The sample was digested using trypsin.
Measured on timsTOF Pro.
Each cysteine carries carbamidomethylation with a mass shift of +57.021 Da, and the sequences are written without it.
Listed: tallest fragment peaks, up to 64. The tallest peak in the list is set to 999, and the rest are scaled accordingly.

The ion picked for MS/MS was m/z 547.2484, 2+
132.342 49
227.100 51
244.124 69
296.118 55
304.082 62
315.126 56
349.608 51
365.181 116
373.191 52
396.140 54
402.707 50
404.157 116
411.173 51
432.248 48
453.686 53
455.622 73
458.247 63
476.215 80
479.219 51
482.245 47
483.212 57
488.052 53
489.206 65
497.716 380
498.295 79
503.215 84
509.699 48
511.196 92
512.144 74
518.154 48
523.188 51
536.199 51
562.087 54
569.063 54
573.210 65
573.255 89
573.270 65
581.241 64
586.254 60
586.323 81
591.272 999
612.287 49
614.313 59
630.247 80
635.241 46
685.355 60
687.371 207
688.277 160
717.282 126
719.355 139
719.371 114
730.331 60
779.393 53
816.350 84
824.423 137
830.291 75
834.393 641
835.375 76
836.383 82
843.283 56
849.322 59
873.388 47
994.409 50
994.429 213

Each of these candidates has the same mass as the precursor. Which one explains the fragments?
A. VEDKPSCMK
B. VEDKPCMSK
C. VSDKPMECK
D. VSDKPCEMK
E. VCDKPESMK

E; VCDKPESMK. Ion matches (b and y): 3 for A, 3 for B, 2 for C, 3 for D and 7 for E.

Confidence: 0.99
Annotated peaks: 591.272 y5, 834.393 y7, 497.716 y8^2, 994.429 y8, 365.181 y3, 404.157 int. CDK, 719.371 y6, 816.350 b7, 476.215 y4-H2O, 489.206 y8-NH3^2, 573.270 y5-H2O, 227.100 int. PE